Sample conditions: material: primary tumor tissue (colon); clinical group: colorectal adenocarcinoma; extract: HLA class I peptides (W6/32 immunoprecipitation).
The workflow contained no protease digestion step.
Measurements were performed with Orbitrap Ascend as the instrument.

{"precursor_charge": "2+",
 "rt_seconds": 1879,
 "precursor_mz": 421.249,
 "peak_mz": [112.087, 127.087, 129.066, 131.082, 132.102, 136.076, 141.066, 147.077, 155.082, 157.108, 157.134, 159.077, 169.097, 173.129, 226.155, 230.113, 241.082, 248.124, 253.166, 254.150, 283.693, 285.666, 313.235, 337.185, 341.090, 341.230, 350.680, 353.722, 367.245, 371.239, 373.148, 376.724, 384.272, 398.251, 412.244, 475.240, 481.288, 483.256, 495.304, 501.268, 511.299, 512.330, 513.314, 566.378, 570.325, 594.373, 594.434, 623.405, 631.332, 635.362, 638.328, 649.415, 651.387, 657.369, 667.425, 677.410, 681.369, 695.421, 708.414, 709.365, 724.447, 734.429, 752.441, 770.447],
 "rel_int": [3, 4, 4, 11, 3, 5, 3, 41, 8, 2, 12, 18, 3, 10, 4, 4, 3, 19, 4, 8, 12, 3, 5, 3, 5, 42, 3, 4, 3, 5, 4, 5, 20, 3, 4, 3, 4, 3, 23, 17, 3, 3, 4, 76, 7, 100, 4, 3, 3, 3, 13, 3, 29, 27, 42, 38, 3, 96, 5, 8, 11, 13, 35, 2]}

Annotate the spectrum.
immonium R-NH3 at 112.09, PG-CO internal at 127.09, y2-H2O at 129.07, TG-CO internal at 131.08, TG-H2O internal at 141.07, y2 at 147.08, PG internal at 155.08, a2 at 157.13, TG internal at 159.08, y3-H2O at 230.11, y3 at 248.12, PGV internal at 254.15, a3 at 313.24, b3 at 341.23, LRP internal at 367.25, b8²⁺ at 376.72, prec-H2O²⁺ at 412.24, y6-H2O at 483.26, b5 at 495.30, y6 at 501.27, a6 at 566.38, b6 at 594.37, y7 at 657.37, a7 at 667.43, b7-H2O at 677.41, b7 at 695.42, a8 at 724.45, b8-H2O at 734.43, b8 at 752.44, y8 at 770.45

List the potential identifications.
ALRPGVTGA
Match confidence: very high
Not ruled out: none in contention

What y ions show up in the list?
y2, y3, y6, y7 and y8.